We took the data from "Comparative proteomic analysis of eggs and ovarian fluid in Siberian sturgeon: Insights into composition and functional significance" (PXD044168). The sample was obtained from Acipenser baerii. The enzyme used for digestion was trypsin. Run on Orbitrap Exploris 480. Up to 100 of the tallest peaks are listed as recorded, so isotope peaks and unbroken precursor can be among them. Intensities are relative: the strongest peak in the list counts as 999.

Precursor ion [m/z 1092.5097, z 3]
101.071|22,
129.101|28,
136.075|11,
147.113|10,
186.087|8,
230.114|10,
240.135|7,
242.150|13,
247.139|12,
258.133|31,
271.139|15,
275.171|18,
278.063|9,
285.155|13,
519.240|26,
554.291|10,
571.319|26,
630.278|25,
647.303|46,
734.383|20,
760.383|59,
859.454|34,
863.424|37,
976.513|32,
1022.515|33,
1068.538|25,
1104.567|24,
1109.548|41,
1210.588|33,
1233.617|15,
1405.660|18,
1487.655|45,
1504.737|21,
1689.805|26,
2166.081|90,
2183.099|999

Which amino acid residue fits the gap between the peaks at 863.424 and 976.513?
For a gap of 113.089, the match is leucine or isoleucine (L/I), with residue mass 113.084.

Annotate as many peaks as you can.
y1 +K 147.113, y2 +Q 275.171, y4 +ED 519.240, y5 +Q 647.303, y6 +I 760.383, y7 +V 859.454, y8 +Y 1022.515, y9 +S 1109.548, y10 +T 1210.588, y12 +C[Methylthio]Q 1487.655, b5 571.319, b6 +Y 734.383, b7 +E 863.424, b8 +L 976.513, b9 +Q 1104.567, b10 +E 1233.617, b12 +DG 1405.660, b13 +V 1504.737, b15 +QG 1689.805, y1-H2O 129.101, y5-NH3 630.278, b5-NH3 554.291, GVQ internal 285.155, imm. Q 101.071, imm. Y 136.075

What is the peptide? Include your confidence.
KTQNVYELQEDGVQGVC[Methylthio]QTSYVIQEDQK
How sure: confident, 99%

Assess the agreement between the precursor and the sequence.
Error -1.5 ppm vs. calculated m/z 1092.5113.

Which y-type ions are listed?
y1, y2, y4, y5, y6, y7, y8, y9, y10 and y12.